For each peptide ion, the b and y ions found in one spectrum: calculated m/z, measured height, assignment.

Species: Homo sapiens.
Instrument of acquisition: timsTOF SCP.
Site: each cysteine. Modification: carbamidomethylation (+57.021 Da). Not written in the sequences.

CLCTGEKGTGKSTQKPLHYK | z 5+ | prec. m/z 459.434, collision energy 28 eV
274.122:0.766 = b2
310.176:0.812 = y2
434.153:0.922 = b3
447.235:1.000 = y3
535.200:0.578 = b4
615.354:0.828 = y10++
657.372:0.578 = y5
785.467:0.328 = y6
851.468:0.750 = y15++
913.525:0.422 = y7
930.502:0.859 = y17++
1101.605:0.969 = y9

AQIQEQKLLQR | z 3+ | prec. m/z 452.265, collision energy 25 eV
303.178:0.622 = y2
393.253:0.866 = y6++
416.262:1.000 = y3
457.775:0.622 = y7++
521.804:0.890 = y8++
529.346:0.622 = y4
578.346:0.915 = y9++
642.375:0.610 = y10++
657.441:0.634 = y5
785.499:0.415 = y6
914.542:0.415 = y7

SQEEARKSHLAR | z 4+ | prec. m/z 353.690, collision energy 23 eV
216.098:0.083 = b2
246.156:0.936 = y2
248.653:0.761 = y4++
292.169:0.743 = y5++
359.240:1.000 = y3
469.786:0.504 = y8++
496.299:0.560 = y4
534.307:0.661 = y9++
583.331:0.853 = y5
598.828:0.688 = y10++
711.426:0.422 = y6

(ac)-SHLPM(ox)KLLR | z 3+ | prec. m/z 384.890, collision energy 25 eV
267.109:0.663 = b2
288.203:0.767 = y2
376.692:0.301 = b6++
380.193:0.564 = b3
387.239:0.380 = y6++
401.287:1.000 = y3
433.234:0.215 = b7++
477.246:0.374 = b4
529.382:0.650 = y4
773.470:0.282 = y6

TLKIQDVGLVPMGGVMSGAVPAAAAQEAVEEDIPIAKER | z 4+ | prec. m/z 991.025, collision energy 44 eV
428.250:0.694 = b8++
456.318:0.449 = b4
484.792:1.000 = b9++
503.294:0.571 = y4
535.796:0.684 = y9++
584.377:0.449 = b5
616.378:0.623 = y5
648.373:0.541 = b12++
699.404:0.194 = b6
705.395:0.684 = b14++
713.430:0.428 = y6
798.472:0.428 = b7
826.515:0.367 = y7
855.493:0.459 = b8
892.476:0.857 = b18++
941.541:0.235 = y8
968.578:0.286 = b9
1004.521:0.561 = y19++
1067.646:0.551 = b10
1199.627:0.479 = y10
1298.695:0.255 = y11
1333.676:0.408 = y27++

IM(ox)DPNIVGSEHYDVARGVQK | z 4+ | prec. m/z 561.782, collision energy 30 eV
261.127:0.375 = b2
376.154:0.368 = b3
379.238:0.072 = y7++
431.261:0.059 = y4
473.206:0.283 = b4
518.283:0.276 = y9++
586.812:0.631 = y10++
587.249:0.460 = b5
658.399:0.579 = y6
694.849:0.619 = y12++
700.333:0.401 = b6
723.360:1.000 = y13++
744.327:0.211 = b13++
757.468:0.138 = y7
772.894:0.980 = y14++
856.423:0.250 = b8
872.495:0.224 = y8
886.458:0.211 = y16++
1035.558:0.309 = y9
1172.617:0.138 = y10

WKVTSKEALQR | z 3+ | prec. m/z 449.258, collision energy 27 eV
303.178:0.399 = y2
315.182:0.427 = b2
372.722:0.461 = y6++
414.250:0.301 = b3
416.238:0.804 = y7++
416.262:0.357 = y3
466.762:0.657 = y8++
487.299:1.000 = y4
515.298:0.490 = b4
516.296:0.636 = y9++
522.298:0.490 = b9++
580.343:0.678 = y10++
602.330:0.091 = b5
616.341:0.678 = y5
744.436:0.217 = y6
831.468:0.413 = y7
932.516:0.560 = y8
1031.584:0.126 = y9

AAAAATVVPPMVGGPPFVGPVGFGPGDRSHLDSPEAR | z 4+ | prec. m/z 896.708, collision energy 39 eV
214.119:0.541 = b3
280.145:0.308 = y5++
285.156:0.308 = b4
356.193:0.706 = b5
375.199:0.199 = y3
394.201:0.452 = y7++
457.241:1.000 = b6
556.309:0.459 = b7
559.283:0.288 = y5
584.297:0.199 = y10++
655.377:0.363 = b8
718.847:0.356 = y13++
752.430:0.171 = b9
787.394:0.500 = y7
947.464:0.452 = y18++
975.974:0.185 = y19++
980.523:0.507 = b11
1025.509:0.308 = y20++
1099.043:0.329 = y21++
1136.613:0.062 = b13
1147.569:0.288 = y22++
1253.117:0.178 = y25++

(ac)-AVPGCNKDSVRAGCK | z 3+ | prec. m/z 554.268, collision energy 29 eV
213.123:0.579 = b2
307.143:0.442 = y2
510.766:0.326 = y9++
647.803:0.979 = y11++
676.314:1.000 = y12++
677.830:0.779 = b13++
690.372:0.947 = y6
724.840:0.937 = y13++
777.404:0.232 = y7
892.431:0.379 = y8

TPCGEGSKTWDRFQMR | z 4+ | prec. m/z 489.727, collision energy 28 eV
369.197:0.704 = y5++
416.160:1.000 = b4
426.711:0.385 = y6++
434.218:0.504 = y3
519.751:0.719 = y7++
570.274:0.763 = y8++
581.286:0.378 = y4
634.322:0.600 = y9++
677.838:0.467 = y10++
706.349:0.378 = y11++
737.388:0.148 = y5
799.381:0.430 = y13++
879.396:0.904 = y14++
918.399:0.444 = b9
1038.494:0.348 = y7

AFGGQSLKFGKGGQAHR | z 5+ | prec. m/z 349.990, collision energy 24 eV
312.178:0.612 = y2
313.162:1.000 = y6++
405.720:0.788 = y8++
543.302:0.888 = y10++
568.295:0.725 = y5
618.330:0.962 = b13++
625.316:0.288 = y6
753.411:0.725 = y7
810.433:0.725 = y8